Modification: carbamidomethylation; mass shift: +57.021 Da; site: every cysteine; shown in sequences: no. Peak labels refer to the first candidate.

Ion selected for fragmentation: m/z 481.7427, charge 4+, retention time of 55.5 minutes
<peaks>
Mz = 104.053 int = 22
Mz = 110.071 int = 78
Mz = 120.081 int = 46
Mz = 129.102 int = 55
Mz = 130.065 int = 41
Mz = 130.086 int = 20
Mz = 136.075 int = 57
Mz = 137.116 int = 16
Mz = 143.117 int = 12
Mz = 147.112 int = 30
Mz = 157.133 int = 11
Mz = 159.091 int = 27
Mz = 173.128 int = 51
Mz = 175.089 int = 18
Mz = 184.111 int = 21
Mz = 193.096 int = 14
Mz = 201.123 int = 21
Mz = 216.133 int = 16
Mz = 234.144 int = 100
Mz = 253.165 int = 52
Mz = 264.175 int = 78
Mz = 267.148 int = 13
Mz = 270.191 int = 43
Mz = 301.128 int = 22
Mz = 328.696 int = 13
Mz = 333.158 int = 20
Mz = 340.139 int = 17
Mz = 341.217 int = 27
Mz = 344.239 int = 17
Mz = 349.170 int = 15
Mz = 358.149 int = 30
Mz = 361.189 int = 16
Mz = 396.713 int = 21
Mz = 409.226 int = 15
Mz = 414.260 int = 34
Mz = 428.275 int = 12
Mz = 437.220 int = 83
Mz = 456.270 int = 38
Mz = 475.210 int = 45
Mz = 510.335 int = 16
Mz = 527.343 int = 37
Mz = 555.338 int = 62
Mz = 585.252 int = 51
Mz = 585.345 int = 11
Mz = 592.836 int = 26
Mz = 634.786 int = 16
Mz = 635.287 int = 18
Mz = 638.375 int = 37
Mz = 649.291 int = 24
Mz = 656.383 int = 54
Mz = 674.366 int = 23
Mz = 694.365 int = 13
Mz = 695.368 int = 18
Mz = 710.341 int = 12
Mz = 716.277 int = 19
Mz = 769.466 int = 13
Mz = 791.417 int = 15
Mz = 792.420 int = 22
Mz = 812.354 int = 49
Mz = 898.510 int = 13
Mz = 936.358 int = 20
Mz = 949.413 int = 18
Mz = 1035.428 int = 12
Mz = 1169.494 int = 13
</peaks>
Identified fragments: imm. H (110.071) | y_1-H2O (129.102) | y_1-NH3 (130.086) | imm. Y (136.075) | y_1 (147.112) | imm. W (159.091) | int(VT-CO) (173.128) | y_3^2 (175.089) | int(VT) (201.123) | y_2-H2O (216.133) | y_2 (234.144) | b_2-NH3 (253.165) | b_2 (270.191) | int(YH) (301.128) | b_5^2 (328.696) | y_3 (349.170) | int(GYH) (358.149) | a_3 (428.275) | b_3 (456.270) | y_7^2 (475.210) | a_4 (527.343) | b_4 (555.338) | y_9^2 (585.252) | y_10^2 (634.786) | y_10^2 13C (635.287) | b_5-H2O (638.375) | y_5 (649.291) | b_5 (656.383) | y_6 (812.354) | y_7 (949.413) | y_9 (1169.494)
Possible sequences:
1. LRWVTVGYHYNWDSK, almost certain
Modifications: none
Elemental formula: C91H126N24O23
Monoisotopic mass: 1922.9428 Da
Error: -0.6 ppm
Intensity explained: 60%
Measured neutral mass: 1922.942 Da
Stretches of unproven order: L1-R2, G7-Y8, N11-W12

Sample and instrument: This sample is of Homo sapiens origin. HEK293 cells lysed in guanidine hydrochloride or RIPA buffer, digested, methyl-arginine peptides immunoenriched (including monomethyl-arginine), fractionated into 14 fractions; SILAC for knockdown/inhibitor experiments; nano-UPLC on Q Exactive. The sample: strain: HEK293; material: cells; method: SILAC labelling; fraction: 12. Enzymatic digestion was performed using trypsin. Note that fragmentation was by HCD.